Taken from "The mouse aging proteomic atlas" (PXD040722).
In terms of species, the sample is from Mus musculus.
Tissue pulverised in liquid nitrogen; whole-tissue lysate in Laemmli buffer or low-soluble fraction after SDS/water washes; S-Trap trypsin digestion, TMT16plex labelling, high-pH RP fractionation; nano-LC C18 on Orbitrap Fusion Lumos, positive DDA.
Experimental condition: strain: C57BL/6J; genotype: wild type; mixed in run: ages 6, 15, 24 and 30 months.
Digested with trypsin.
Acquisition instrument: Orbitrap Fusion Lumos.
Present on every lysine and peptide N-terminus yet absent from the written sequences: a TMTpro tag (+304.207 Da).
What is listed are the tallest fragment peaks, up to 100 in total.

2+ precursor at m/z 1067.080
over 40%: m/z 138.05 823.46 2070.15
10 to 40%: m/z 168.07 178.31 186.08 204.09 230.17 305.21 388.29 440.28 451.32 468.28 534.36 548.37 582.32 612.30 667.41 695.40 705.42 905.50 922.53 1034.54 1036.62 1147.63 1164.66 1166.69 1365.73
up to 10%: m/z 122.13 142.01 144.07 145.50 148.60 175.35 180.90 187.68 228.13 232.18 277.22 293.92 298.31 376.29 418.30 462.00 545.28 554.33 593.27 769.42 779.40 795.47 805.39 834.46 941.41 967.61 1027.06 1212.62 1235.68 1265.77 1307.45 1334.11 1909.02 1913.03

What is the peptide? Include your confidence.
1) YNLQVLEAEGNM(ox)K - confident

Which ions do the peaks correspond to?
305.21 -> cleaved tag | 440.28 -> a1 | 451.32 -> y1 | 468.28 -> b1 | 534.36 -> y2-CH4SO | 554.33 -> a2 | 582.32 -> b2 | 667.41 -> a3 | 695.40 -> b3 | 705.42 -> y4-CH4SO | 769.42 -> y4 | 795.47 -> a4 | 823.46 -> b4 | 834.46 -> y5-CH4SO | 905.50 -> b5-NH3 | 922.53 -> b5 | 1034.54 -> y7-CH4SO | 1147.63 -> b7-NH3 | 1164.66 -> b7

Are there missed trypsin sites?
Missed sites: 0.